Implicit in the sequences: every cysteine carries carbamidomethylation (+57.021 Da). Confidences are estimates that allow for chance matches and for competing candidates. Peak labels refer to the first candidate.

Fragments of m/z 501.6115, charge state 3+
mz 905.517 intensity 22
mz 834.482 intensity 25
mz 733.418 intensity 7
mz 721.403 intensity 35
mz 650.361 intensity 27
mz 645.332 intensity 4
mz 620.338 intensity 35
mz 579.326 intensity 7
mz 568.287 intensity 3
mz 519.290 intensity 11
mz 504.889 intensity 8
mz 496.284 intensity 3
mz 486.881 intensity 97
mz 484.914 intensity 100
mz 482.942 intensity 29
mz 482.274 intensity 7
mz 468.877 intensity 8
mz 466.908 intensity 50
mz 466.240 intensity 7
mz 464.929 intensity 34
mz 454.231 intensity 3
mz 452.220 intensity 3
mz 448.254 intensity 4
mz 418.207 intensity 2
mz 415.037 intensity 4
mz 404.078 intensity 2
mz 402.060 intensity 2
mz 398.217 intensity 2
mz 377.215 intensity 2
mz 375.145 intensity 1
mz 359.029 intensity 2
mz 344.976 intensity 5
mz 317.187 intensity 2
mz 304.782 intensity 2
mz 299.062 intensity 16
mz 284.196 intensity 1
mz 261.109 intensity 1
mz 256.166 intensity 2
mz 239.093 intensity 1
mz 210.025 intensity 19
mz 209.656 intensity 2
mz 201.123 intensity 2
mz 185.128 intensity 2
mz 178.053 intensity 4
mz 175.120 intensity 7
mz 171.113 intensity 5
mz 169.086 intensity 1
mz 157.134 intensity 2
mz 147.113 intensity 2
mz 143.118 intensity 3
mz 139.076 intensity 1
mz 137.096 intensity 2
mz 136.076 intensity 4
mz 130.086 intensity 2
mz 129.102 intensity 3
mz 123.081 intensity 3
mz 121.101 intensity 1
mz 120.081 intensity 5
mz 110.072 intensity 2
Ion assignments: 175.120 y1 +R; 377.215 y3 +TT; 448.254 y4 +A; 519.290 y5 +A; 620.338 y6 +T; 733.418 y7 +L; 171.113 b2 +VA; 496.284 b5-H2O; 143.118 a2
What it could be:
  VAELTQQLTAATTR 90%
Monoisotopic mass: 1501.8100 Da
Backbone bonds with an ion: 7 of 13
Source protein: Uncharacterized protein (CHLRE_17g707900v5, A8IR98)
Species: Chlamydomonas reinhardtii

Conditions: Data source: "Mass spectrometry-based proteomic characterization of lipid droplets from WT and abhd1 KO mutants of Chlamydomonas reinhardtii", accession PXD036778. Sample organism: Chlamydomonas reinhardtii. Lipid droplets were isolated from nitrogen-starved Chlamydomonas reinhardtii wild type and two abhd1 insertional knockout mutants. Label-free proteomics compares the LD protein composition between the mutants and wild type, with three replicates each. Sample details: material: isolated lipid droplets; treatment: nitrogen starvation; genotype: abhd1-2 knockout. The digest was prepared with trypsin. Spectra from Q Exactive HF.